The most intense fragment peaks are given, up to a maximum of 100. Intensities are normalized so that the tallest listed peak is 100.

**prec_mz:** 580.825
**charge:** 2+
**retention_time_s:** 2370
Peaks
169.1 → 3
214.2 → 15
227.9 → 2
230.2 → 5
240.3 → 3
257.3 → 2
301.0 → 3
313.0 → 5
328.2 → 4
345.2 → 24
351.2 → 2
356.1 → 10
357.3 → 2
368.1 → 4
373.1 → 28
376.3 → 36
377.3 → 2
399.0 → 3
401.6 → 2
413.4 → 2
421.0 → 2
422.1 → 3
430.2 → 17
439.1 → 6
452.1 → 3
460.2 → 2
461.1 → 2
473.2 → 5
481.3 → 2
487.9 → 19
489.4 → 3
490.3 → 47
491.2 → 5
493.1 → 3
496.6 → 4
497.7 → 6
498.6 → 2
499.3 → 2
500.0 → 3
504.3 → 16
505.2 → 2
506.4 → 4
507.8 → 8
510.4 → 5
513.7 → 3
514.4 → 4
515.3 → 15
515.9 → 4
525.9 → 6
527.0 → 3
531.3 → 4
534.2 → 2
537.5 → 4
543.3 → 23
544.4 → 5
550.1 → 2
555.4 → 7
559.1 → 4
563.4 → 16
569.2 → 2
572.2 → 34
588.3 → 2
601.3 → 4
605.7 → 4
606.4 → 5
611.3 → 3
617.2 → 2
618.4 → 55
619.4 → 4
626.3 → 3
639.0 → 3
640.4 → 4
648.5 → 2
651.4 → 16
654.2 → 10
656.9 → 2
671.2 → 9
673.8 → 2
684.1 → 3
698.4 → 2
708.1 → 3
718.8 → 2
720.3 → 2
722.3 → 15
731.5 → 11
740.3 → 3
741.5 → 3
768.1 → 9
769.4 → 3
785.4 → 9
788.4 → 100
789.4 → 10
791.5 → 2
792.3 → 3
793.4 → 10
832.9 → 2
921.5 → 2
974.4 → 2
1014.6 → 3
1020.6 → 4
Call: WWGLQNK[TMT6plex] (prob. 0.99)
Formula: C53[13C]4H82N13[15N]O12; Explained intensity: 58%; Cleavages seen: 6 of 6; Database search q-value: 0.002
Peak annotations: 376.3 is y1 +K[TMT6plex], 490.3 is y2 +N, 618.4 is y3 +Q, 731.5 is y4 +L, 788.4 is y5 +G, 487.9 is y6++ +W, 373.1 is b2 +WW, 430.2 is b3 +G, 543.3 is b4 +L, 671.2 is b5 +Q, 785.4 is b6 +N, 601.3 is y3-NH3, 654.2 is b5-NH3, 345.2 is a2, 515.3 is a4, 572.2 is precursor-H2O++, 377.3 is y1 isotope, 491.2 is y2 isotope, 544.4 is b4 isotope, 619.4 is y3 isotope, 789.4 is y5 isotope

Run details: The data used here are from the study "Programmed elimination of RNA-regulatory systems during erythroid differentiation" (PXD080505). Species listed for the study: Homo sapiens and Mus musculus. Cleaved with trypsin. Fragmentation = CID. Fragments were measured at unit resolution, so match them within 0.5 m/z.